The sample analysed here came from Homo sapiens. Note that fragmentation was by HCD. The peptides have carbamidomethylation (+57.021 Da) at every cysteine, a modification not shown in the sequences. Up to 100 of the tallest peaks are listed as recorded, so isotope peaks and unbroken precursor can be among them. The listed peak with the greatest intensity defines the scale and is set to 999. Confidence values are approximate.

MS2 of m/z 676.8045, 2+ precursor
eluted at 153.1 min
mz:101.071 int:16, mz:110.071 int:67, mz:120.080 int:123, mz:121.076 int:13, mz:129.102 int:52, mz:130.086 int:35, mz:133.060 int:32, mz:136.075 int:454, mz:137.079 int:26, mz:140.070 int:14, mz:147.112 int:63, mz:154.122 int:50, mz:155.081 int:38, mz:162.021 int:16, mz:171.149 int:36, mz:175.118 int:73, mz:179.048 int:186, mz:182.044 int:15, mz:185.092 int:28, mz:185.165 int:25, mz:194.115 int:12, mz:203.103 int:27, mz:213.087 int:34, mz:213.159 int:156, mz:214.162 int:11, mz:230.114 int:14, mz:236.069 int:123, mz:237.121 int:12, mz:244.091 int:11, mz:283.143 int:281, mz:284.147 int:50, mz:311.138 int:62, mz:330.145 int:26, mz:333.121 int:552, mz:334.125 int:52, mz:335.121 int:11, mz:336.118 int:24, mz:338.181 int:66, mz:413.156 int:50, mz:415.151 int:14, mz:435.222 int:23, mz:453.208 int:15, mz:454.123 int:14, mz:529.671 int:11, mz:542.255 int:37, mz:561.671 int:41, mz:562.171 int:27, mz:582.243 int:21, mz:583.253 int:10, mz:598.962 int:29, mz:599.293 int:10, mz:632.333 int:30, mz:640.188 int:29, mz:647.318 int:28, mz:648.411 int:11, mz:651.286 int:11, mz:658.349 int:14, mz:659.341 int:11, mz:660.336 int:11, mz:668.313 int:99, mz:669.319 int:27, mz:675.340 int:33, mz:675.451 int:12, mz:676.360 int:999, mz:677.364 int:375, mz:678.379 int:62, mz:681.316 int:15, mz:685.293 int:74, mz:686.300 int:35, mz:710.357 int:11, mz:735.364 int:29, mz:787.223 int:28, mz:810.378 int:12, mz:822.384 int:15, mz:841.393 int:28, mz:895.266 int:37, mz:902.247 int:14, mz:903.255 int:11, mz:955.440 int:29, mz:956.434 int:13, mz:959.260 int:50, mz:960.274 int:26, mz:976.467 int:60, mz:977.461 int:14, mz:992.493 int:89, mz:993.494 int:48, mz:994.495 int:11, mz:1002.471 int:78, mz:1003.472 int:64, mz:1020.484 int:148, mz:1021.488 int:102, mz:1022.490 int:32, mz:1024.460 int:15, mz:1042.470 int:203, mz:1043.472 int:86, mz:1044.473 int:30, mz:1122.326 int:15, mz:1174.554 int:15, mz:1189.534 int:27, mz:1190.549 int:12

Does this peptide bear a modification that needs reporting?
No.

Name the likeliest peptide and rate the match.
YFSNRPGPTPGC
Chance of being right: 0.99

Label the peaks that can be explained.
120.080 immonium F, 136.075 immonium Y, 137.079 immonium Y isotope, 155.081 internal PG, 179.048 y1, 236.069 y2, 283.143 a2, 284.147 a2 isotope, 311.138 b2, 333.121 y3, 334.125 y3 isotope, 651.286 b5-NH3, 668.313 b5, 669.319 b5 isotope, 685.293 y7, 686.300 y7 isotope, 822.384 b7, 841.393 y8, 955.440 y9, 992.493 a9, 993.494 a9 isotope, 994.495 a9 2nd isotope, 1002.471 b9-H2O, 1003.472 b9-H2O isotope, 1020.484 b9, 1021.488 b9 isotope, 1022.490 b9 2nd isotope, 1024.460 y10-H2O, 1042.470 y10, 1043.472 y10 isotope, 1044.473 y10 2nd isotope, 1174.554 b11, 1189.534 y11

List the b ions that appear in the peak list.
b2, b5, b7, b9 and b11.

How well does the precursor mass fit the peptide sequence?
With a calculated m/z of 676.8062, the error comes to -2.6 ppm.

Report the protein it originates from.
Cyclin-dependent kinase 7 (CDK7, P50613), residues 294 to 305.

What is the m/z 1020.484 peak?
The peak at m/z 1020.484 comes from b9, that is, the first 9 residues (YFSNRPGPT), charge 1+.